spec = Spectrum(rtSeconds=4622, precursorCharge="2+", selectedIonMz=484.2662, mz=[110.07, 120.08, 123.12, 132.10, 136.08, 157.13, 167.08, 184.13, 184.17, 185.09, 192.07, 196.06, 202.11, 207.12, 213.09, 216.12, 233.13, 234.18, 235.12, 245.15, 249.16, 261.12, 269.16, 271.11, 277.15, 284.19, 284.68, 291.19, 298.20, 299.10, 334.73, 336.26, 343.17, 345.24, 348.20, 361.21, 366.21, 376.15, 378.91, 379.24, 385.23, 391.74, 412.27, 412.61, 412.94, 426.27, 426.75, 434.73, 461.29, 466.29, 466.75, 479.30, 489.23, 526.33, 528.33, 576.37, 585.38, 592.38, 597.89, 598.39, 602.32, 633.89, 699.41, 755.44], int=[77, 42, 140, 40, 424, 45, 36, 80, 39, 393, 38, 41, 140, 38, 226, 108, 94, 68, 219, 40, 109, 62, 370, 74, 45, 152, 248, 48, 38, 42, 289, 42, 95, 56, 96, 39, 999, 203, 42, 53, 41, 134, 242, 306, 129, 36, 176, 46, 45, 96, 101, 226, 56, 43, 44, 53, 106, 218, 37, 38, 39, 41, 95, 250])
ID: DPYLLPHI
Reliability: 99%
Molecular formula: C47H70N10O12
Calculated mass: 966.5175 Da
Error: +0.4 ppm
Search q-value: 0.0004
Organism: Homo sapiens
Measured neutral mass: 966.518 Da
Order taken from the database: none
Peaks accounted for: 110.07 [immonium H], 132.10 [y1], 136.08 [immonium Y], 185.09 [a2], 207.12 [PH-CO internal], 213.09 [b2], 233.13 [PY-CO internal], 235.12 [PH internal], 249.16 [YL-CO internal], 261.12 [PY internal], 269.16 [y2], 277.15 [YL internal], 348.20 [y3-H2O], 366.21 [y3], 376.15 [b3], 426.75 [y7^2], 461.29 [y4-H2O], 479.30 [y4], 489.23 [b4], 592.38 [y5], 602.32 [b5], 755.44 [y6]

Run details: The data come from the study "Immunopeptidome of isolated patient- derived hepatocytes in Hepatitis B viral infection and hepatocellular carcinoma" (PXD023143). Origin (species): Homo sapiens. Recorded for this sample: extract: HLA-I bound peptides (immunoprecipitation). No protease step here; the peptides were measured undigested. Instrument: Orbitrap Fusion Lumos; fragmentation: HCD.